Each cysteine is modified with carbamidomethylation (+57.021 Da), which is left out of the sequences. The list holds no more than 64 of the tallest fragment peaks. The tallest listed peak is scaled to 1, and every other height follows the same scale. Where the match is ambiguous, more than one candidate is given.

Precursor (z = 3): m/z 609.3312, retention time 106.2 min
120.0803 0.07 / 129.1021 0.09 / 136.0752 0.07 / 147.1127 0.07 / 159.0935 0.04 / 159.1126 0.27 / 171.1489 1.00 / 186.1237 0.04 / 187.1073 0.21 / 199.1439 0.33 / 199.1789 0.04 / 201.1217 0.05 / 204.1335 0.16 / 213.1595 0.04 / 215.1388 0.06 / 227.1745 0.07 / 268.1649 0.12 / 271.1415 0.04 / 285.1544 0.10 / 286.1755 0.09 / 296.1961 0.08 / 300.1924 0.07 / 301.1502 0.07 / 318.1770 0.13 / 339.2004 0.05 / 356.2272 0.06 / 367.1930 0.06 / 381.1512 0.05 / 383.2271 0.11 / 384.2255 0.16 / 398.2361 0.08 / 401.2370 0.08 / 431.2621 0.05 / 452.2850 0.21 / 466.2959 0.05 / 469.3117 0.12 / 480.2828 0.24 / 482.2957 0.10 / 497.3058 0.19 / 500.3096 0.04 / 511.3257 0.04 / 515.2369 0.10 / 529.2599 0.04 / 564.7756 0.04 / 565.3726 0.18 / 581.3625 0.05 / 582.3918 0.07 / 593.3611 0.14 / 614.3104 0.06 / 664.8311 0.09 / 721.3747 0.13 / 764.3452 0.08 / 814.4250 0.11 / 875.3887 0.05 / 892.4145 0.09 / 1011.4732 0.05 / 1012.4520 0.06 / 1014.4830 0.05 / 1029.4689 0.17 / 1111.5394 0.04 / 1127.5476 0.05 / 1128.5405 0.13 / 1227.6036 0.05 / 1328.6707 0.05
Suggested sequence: VVSVLTVVHQDW[+31.9898]LNGK
Confidence: 85%
Other candidates: none
Modified residues: dioxidation on W12 | Chemical formula: C82H132N22O25 | Precursor error: -0.9 ppm | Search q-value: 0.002 | Source protein: Immunoglobulin heavy constant gamma 2 (IGHG2, P01859) | Residues: 181-196 | Measured neutral mass: 1824.972 Da
Annotated peaks: 147.1127 -> y1, 204.1335 -> y2, 318.1770 -> y3, 431.2621 -> y4, 892.4145 -> y7, 1029.4689 -> y8, 515.2369 -> y8^2+, 1128.5405 -> y9, 564.7756 -> y9^2+, 1227.6036 -> y10, 614.3104 -> y10^2+, 1328.6707 -> y11, 664.8311 -> y11^2+, 721.3747 -> y12^2+, 814.4250 -> y14^2+, 199.1439 -> b2, 286.1755 -> b3, 129.1021 -> y1-18, 186.1237 -> y2-18, 187.1073 -> y2-17, 301.1502 -> y3-17, 875.3887 -> y7-17, 1011.4732 -> y8-18, 1012.4520 -> y8-17, 268.1649 -> b3-18, 581.3625 -> b6-18, 171.1489 -> a2, 201.1217 -> TV internal, 213.1595 -> VL internal, 215.1388 -> LT internal, 285.1544 -> LNG internal, 300.1924 -> SVL internal, 381.1512 -> HQD internal, 401.2370 -> SVLT internal, 159.0935 -> imm W

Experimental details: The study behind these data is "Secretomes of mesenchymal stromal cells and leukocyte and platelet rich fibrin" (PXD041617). The sample was taken from Homo sapiens. Conditions of this sample: material: L-PRF conditioned medium; extract: conditioned medium, 3 kDa ultrafiltration. Digestion of the proteins employed trypsin. Data were collected with HCD fragmentation on LTQ Orbitrap Elite.